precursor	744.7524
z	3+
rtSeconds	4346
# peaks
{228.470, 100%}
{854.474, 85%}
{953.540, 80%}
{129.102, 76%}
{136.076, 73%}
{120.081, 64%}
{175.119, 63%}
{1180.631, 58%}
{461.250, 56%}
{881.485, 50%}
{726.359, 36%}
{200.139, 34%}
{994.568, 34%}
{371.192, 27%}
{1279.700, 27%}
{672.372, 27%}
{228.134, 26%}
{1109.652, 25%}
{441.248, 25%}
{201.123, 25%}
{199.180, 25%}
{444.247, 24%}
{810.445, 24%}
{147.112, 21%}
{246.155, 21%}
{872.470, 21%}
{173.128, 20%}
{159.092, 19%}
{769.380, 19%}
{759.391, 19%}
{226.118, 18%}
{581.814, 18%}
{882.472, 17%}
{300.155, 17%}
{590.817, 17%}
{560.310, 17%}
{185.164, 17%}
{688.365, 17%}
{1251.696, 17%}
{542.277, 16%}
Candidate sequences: none found
Measured neutral mass: 2231.235 Da

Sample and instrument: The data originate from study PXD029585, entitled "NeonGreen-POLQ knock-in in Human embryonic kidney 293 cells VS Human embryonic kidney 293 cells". Species of origin: Homo sapiens. Experimental condition: strain: HEK-293T; material: nuclear extract; extract: mNeonGreen-Trap immunoprecipitation. The protease here was trypsin. Acquisition details: instrument Orbitrap Exploris 480, fragmentation HCD.